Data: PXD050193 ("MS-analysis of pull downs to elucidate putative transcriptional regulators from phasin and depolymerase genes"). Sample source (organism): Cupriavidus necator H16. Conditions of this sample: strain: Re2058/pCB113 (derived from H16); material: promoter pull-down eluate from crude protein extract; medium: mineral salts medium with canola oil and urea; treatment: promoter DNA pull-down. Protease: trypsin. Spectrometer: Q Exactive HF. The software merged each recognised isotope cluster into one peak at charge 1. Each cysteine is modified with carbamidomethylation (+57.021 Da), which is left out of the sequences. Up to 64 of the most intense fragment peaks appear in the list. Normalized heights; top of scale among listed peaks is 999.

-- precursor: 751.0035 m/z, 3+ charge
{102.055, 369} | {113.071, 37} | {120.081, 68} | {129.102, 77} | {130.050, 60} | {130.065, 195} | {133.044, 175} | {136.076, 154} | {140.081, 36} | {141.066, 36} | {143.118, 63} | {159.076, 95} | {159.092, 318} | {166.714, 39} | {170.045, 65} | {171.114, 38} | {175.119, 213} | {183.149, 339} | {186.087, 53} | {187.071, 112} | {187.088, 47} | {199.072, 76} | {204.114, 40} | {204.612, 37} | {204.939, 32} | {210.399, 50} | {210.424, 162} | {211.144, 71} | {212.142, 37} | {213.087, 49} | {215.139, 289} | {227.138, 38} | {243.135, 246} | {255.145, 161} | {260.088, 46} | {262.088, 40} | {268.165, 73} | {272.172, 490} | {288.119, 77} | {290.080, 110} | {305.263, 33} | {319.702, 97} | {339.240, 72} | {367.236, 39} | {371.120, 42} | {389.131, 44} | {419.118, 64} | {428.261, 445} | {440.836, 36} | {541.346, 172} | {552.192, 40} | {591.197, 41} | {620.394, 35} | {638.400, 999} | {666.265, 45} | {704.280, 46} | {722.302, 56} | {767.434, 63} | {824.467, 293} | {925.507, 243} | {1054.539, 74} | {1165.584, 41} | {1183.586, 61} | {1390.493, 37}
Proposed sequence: IESGDYGWCEETGEPIGVPR
Reliability: high
Elemental formula: C97H143N25O35S; Precursor error: -0.6 ppm; Intensity explained: 79%; Bond coverage: 12 of 19; Neutral mass: 2249.989 Da
Peaks accounted for: 102.055 = immonium E, 133.044 = immonium C(cam), 136.076 = immonium Y, 141.066 = internal TG-18, 143.118 = internal IG-28, 159.076 = internal TG, 159.092 = immonium W, 171.114 = internal IG, 175.119 = y1, 183.149 = internal PI-28, 187.071 = internal GE, 211.144 = internal PI, 215.139 = a2, 243.135 = b2, 255.145 = y2-17, 260.088 = internal SGD, 262.088 = internal CE-28, 268.165 = internal PIG, 272.172 = y2, 288.119 = internal ETG, 290.080 = internal CE, 319.702 = y6^2+, 367.236 = internal PIGV, 389.131 = internal ESGD, 428.261 = y4, 541.346 = y5, 638.400 = y6, 704.280 = b7-18, 722.302 = b7, 767.434 = y7, 824.467 = y8, 925.507 = y9, 1054.539 = y10, 1165.584 = y11-18, 1183.586 = y11